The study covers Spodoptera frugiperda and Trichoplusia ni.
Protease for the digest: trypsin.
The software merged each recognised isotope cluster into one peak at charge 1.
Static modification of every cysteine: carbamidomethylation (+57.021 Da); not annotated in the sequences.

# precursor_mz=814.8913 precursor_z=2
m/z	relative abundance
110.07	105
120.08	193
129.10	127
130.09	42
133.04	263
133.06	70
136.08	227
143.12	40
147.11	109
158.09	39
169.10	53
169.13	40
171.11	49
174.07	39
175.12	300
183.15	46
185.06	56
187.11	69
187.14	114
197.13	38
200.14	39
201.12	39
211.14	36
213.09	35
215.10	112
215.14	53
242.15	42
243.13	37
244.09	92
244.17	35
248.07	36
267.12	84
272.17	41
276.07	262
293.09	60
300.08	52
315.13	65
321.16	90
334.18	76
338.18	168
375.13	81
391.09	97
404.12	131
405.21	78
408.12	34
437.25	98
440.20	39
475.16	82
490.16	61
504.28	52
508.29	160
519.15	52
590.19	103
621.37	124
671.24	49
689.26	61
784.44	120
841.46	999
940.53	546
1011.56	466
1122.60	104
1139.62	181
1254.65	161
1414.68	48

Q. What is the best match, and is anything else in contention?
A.
* VDCDQAVGYLAVYR (firm)

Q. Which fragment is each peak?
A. 841.46 -> y7, 940.53 -> y8, 1011.56 -> y9, 175.12 -> y1, 133.04 -> C(cam) immonium, 276.07 -> int(DC), 136.08 -> Y immonium, 1139.62 -> y10, 338.18 -> y2, 1254.65 -> y11, 508.29 -> y4, 404.12 -> int(CDQ), 621.37 -> y5, 784.44 -> y6, 215.10 -> b2, 1122.60 -> y10-NH3, 437.25 -> y3, 391.09 -> int(DCD), 244.09 -> int(DQ), 321.16 -> y2-NH3, 475.16 -> int(CDQA), 375.13 -> b3, 405.21 -> int(GYLA), 334.18 -> int(GYL), 187.11 -> a2, 315.13 -> int(DQA), 490.16 -> b4, 689.26 -> b6, 519.15 -> int(DCDQ), 171.11 -> int(AV), 1414.68 -> y12, 143.12 -> int(AV-CO), 158.09 -> y1-NH3, 248.07 -> int(DC-CO)

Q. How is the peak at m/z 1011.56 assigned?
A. The ion at m/z 1011.56 is y9, corresponding to the last 9 residues (AVGYLAVYR), charge 1+.

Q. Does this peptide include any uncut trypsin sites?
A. No missed sites.

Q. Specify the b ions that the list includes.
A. b2, b3, b4 and b6.

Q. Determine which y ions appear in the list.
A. y1, y2, y3, y4, y5, y6, y7, y8, y9, y10, y11 and y12.